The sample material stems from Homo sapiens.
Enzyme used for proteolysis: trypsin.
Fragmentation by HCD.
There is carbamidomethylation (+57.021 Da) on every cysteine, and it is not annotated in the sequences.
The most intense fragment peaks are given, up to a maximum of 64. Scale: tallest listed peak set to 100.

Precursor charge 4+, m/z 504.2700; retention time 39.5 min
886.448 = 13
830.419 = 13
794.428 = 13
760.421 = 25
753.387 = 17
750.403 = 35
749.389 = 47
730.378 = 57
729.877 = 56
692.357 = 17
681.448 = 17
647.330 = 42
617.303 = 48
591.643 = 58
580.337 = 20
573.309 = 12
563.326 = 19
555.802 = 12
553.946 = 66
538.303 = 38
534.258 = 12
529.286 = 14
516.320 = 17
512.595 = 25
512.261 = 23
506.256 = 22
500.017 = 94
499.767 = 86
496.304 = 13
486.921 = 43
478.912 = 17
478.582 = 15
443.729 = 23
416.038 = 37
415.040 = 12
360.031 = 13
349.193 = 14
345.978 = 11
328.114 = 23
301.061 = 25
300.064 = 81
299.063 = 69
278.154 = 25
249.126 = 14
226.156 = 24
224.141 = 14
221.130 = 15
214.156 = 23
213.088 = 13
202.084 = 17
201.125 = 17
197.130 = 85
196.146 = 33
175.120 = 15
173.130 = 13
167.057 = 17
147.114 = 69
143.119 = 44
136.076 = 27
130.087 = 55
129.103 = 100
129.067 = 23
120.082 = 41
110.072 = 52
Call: QILSNPKFAEHGETLAMK 0.99
Mods: none | Formula: C89H144N24O27S | Mass error: +7.7 ppm | Backbone bonds with an ion: 10 of 17 | Protein: N-alpha-acetyltransferase 15, NatA auxiliary subunit (NAA15, Q9BXJ9) | Protein positions: 35-52 | Organism: Homo sapiens | Stretches of unproven order: Q1-I2, S4-N5, P6-K7, F8-E10, G12-E13, T14-L15
Ion assignments: 129.103 [y1-H2O], 500.017 [precursor-NH3^4], 499.767 [precursor-H2O^4], 147.114 [y1], 553.946 [y15^3], 591.643 [y16^3], 730.378 [y13^2 13C], 729.877 [y13^2], 130.087 [y1-NH3], 110.072 [imm H], 617.303 [y11^2], 749.389 [y7], 486.921 [y13^3], 120.082 [imm F], 538.303 [b5-H2O], 278.154 [y2], 226.156 [int(PK)], 214.156 [a2], 443.729 [y8^2], 563.326 [y5], 202.084 [int(SN)], 201.125 [int(LS)], 224.141 [b2-H2O], 349.193 [y3], 173.130 [int(LS-CO)], 886.448 [y8], 830.419 [y15^2], 555.802 [b10-H2O^2], 573.309 [int(PKFAE)]